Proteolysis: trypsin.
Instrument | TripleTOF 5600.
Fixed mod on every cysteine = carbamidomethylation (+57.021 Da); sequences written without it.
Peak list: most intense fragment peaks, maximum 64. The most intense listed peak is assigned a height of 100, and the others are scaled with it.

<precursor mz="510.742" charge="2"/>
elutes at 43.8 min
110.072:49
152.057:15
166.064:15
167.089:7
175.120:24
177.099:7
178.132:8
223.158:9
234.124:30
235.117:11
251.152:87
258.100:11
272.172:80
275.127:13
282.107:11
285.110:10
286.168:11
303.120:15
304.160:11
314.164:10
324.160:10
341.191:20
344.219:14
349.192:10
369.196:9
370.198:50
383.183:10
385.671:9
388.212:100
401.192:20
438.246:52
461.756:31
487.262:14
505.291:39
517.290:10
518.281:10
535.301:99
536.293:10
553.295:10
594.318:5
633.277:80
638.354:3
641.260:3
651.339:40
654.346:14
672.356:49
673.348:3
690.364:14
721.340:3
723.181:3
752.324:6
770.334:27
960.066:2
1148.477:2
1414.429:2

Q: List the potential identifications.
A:
#1 IHHPPS[Phospho]PR | 0.99

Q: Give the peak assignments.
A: 110.072 Imm-H, 175.120 y1+, 223.158 a2+, 235.117 internal HP, 251.152 b2+, 272.172 y2+, 275.127 internal HH, 341.191 y3-H3PO4+, 370.198 b3-H2O+, 385.671 y6++, 388.212 b3+, 438.246 y4-H3PO4+, 461.756 p-H3PO4++, 535.301 y5-H3PO4+, 633.277 y5+, 651.339 b6-H3PO4+, 672.356 y6-H3PO4+, 752.324 y6-H2O+, 770.334 y6+

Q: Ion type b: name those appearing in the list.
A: b2 and b3.

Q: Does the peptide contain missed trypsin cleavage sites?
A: Zero missed sites.